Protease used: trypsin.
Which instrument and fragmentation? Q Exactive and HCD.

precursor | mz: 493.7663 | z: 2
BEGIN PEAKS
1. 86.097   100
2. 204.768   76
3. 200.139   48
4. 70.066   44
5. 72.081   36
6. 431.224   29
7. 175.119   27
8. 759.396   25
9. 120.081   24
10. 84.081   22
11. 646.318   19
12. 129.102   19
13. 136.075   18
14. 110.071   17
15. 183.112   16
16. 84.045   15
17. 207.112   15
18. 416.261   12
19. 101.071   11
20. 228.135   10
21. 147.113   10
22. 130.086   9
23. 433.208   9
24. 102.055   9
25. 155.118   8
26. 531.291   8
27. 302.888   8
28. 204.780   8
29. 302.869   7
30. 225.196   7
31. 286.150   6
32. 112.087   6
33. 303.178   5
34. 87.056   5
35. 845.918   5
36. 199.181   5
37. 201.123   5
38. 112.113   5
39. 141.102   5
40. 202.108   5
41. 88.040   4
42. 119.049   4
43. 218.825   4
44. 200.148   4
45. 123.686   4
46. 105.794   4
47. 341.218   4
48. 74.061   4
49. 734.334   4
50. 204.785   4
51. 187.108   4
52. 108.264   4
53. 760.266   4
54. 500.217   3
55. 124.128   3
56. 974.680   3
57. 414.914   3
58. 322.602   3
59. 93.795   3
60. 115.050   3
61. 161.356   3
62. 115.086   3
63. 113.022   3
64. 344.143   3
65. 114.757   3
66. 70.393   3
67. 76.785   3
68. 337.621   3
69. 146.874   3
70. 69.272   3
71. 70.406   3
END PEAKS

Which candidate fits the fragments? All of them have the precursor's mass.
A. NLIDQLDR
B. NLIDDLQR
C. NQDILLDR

Final answer: B, NLIDDLQR. b and y ions with a match: 6 for A, 8 for B and 1 for C.

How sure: almost certain, 99%
Explained peaks: {"84.045": "Imm-Q-NH3", "86.097": "Imm-L/I", "87.056": "a(1)", "88.040": "Imm-D", "101.071": "Imm-Q", "112.087": "Imm-R-NH3", "175.119": "y(1)", "200.139": "a(2)", "228.135": "b(2)", "286.150": "y(2)-NH3", "303.178": "y(2)", "341.218": "b(3)", "344.143": "internal-IDD", "416.261": "y(3)", "531.291": "y(4)", "646.318": "y(5)", "759.396": "y(6)"}